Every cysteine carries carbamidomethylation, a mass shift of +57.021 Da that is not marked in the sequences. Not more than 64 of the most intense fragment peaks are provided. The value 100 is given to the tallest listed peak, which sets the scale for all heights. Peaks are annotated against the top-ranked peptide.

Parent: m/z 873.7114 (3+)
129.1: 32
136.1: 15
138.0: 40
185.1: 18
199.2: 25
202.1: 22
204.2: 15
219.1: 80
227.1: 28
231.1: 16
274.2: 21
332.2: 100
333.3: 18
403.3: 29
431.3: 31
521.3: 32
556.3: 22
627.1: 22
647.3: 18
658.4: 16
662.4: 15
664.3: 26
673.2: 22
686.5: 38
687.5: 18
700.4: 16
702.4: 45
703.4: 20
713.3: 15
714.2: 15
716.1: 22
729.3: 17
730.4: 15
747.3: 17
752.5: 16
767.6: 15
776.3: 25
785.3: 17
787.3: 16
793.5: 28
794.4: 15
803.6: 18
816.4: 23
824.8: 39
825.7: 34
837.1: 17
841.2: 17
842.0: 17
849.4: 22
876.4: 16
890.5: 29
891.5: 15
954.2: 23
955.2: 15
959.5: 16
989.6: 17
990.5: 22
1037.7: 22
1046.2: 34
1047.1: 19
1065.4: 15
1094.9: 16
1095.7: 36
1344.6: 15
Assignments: y6+ at 702.4 | y7+ +T at 803.6 | y8+ +S at 890.5 | y9+ +V at 989.6 | y12+ +PEE at 1344.6 | y12++ at 673.2 | y14++ +KT at 787.3 | y19++ at 1094.9 | b2+ +AM[Oxidation] at 219.1 | b3+ +I at 332.2 | b4+ +V at 431.3 | b17++ at 959.5 | y1-H2O+ at 129.1 | y17-H3PO4++ at 954.2 | a4+ at 403.3 | p-H3PO4+++ at 841.2 | y6+ iso1 at 703.4 | y8+ iso1 at 891.5
Matches:
1. AM[Oxidation]IVPSS[Phospho]PS[Phospho]KTPEEVSTPAEEEK, 35%
2. AM[Oxidation]IVPSS[Phospho]PSKT[Phospho]PEEVSTPAEEEK, 20%
3. AM[Oxidation]IVPS[Phospho]S[Phospho]PSKTPEEVSTPAEEEK, 20%
4. AM[Oxidation]IVPSSPS[Phospho]KT[Phospho]PEEVSTPAEEEK, 15%
From protein: Ankyrin-2 (ANK2, Q01484) | Protein's organism: Homo sapiens

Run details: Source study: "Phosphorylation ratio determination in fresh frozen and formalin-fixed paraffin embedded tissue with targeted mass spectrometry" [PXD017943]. The biological source of the sample is Homo sapiens. Sample conditions: material: fresh frozen brain tissue; clinical group: normal brain. The instrument in this experiment was Orbitrap Fusion Lumos. Low-resolution MS/MS; allow 0.5 m/z on fragment masses.